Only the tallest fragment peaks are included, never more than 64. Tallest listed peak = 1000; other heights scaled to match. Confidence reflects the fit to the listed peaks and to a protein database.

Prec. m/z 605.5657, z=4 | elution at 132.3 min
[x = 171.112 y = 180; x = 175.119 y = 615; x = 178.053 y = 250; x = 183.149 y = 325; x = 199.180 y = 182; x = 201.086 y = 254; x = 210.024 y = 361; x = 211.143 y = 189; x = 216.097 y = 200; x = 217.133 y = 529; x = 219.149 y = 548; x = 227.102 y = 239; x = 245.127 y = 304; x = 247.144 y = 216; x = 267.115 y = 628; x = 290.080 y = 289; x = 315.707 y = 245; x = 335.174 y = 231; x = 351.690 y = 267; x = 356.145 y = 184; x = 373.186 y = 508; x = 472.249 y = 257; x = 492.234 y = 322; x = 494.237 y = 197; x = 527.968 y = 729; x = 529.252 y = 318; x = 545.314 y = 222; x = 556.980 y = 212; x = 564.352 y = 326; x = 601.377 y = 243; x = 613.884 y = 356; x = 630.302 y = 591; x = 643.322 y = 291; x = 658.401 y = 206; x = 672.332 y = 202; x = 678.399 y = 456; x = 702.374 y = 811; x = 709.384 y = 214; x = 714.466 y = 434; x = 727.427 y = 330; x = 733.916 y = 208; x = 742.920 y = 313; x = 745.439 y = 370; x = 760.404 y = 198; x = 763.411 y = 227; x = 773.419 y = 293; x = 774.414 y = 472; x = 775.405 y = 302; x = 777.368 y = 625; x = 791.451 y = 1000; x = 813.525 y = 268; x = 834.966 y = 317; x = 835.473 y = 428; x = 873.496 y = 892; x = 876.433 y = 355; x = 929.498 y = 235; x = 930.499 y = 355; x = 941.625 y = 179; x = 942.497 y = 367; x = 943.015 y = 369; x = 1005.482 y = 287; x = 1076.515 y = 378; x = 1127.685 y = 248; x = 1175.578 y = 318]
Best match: VFC[Carbamidomethyl]ESGASPEEVADKVLNAIKR (prob. 99%)
Elemental formula: C104H171N29O35S
Monoisotopic mass: 2418.2213 Da
Precursor mass error: +5.1 ppm
Backbone bonds with an ion: 12 of 21
Precursor neutral mass: 2418.234 Da
Peak labels:
[x = 171.112 y = 180 ion = unknown; x = 175.119 y = 615 ion = y1; x = 178.053 y = 250 ion = unknown; x = 183.149 y = 325 ion = unknown; x = 199.180 y = 182 ion = unknown; x = 201.086 y = 254 ion = unknown; x = 210.024 y = 361 ion = unknown; x = 211.143 y = 189 ion = unknown; x = 216.097 y = 200 ion = SGA internal; x = 217.133 y = 529 ion = unknown; x = 219.149 y = 548 ion = a2; x = 227.102 y = 239 ion = unknown; x = 245.127 y = 304 ion = unknown; x = 247.144 y = 216 ion = b2; x = 267.115 y = 628 ion = unknown; x = 290.080 y = 289 ion = unknown; x = 315.707 y = 245 ion = unknown; x = 335.174 y = 231 ion = unknown; x = 351.690 y = 267 ion = unknown; x = 356.145 y = 184 ion = PEE internal; x = 373.186 y = 508 ion = unknown; x = 472.249 y = 257 ion = unknown; x = 492.234 y = 322 ion = unknown; x = 494.237 y = 197 ion = unknown; x = 527.968 y = 729 ion = y14+++; x = 529.252 y = 318 ion = unknown; x = 545.314 y = 222 ion = unknown; x = 556.980 y = 212 ion = y15+++; x = 564.352 y = 326 ion = y10++; x = 601.377 y = 243 ion = y5; x = 613.884 y = 356 ion = y11++; x = 630.302 y = 591 ion = unknown; x = 643.322 y = 291 ion = unknown; x = 658.401 y = 206 ion = unknown; x = 672.332 y = 202 ion = unknown; x = 678.399 y = 456 ion = y12++; x = 702.374 y = 811 ion = unknown; x = 709.384 y = 214 ion = unknown; x = 714.466 y = 434 ion = y6; x = 727.427 y = 330 ion = unknown; x = 733.916 y = 208 ion = y13-H2O++; x = 742.920 y = 313 ion = y13++; x = 745.439 y = 370 ion = unknown; x = 760.404 y = 198 ion = unknown; x = 763.411 y = 227 ion = unknown; x = 773.419 y = 293 ion = unknown; x = 774.414 y = 472 ion = unknown; x = 775.405 y = 302 ion = unknown; x = 777.368 y = 625 ion = unknown; x = 791.451 y = 1000 ion = y14++; x = 813.525 y = 268 ion = y7; x = 834.966 y = 317 ion = y15++; x = 835.473 y = 428 ion = y15++ isotope; x = 873.496 y = 892 ion = unknown; x = 876.433 y = 355 ion = unknown; x = 929.498 y = 235 ion = unknown; x = 930.499 y = 355 ion = unknown; x = 941.625 y = 179 ion = y8; x = 942.497 y = 367 ion = unknown; x = 943.015 y = 369 ion = unknown; x = 1005.482 y = 287 ion = unknown; x = 1076.515 y = 378 ion = unknown; x = 1127.685 y = 248 ion = y10; x = 1175.578 y = 318 ion = unknown]

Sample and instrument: The study covers Homo sapiens and Mus musculus. The protein sample was treated with trypsin for digestion. Instrument | Q Exactive.